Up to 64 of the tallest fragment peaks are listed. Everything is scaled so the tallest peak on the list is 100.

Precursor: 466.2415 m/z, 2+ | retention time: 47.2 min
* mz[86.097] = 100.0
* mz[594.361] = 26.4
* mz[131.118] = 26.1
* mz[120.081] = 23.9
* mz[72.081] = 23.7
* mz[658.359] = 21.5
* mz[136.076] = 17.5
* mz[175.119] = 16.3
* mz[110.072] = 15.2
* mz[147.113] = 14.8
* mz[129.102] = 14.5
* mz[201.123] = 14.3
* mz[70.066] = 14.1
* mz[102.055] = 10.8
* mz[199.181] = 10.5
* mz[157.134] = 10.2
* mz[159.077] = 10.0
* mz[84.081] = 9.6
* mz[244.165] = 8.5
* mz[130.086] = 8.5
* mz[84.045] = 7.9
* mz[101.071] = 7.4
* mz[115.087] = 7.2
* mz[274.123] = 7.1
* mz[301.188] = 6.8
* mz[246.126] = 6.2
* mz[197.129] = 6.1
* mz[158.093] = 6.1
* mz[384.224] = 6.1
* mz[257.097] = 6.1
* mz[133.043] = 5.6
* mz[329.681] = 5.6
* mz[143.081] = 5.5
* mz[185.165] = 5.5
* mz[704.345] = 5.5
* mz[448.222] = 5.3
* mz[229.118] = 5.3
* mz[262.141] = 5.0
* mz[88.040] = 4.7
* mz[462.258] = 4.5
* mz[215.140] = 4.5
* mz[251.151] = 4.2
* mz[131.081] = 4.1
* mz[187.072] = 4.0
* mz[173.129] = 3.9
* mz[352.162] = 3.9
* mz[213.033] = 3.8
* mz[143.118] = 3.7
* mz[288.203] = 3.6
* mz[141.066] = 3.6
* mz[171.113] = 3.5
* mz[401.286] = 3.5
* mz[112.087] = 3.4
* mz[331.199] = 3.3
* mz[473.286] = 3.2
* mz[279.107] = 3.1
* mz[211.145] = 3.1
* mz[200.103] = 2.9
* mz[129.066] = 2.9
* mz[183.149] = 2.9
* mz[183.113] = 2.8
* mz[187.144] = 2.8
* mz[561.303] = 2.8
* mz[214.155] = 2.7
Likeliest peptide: IC(cam)PLM(ox)GPK 0.99
Modified residues: carbamidomethylation on C2 and oxidation on M5 | Molecular formula: C40H70N10O11S2 | Monoisotopic mass: 930.4667 Da | Bond coverage: 6 of 7
Ions assigned: 86.097 (immonium L/I); 594.361 (y_6-CH4SO); 658.359 (y_6); 147.113 (y_1); 129.102 (y_1-H2O); 70.066 (immonium P); 84.081 (immonium K-NH3); 244.165 (y_2); 130.086 (y_1-NH3); 274.123 (b_2); 301.188 (y_3); 246.126 (a_2); 384.224 (y_4-CH4SO); 133.043 (immonium C(cam)); 329.681 (y_6^2); 448.222 (y_4); 561.303 (y_5)

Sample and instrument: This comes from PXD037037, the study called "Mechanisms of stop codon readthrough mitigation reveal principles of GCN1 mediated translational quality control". The study's record names Caenorhabditis elegans and Homo sapiens. Proteins were proteolysed with trypsin. Run on Q Exactive HF, fragmented with HCD.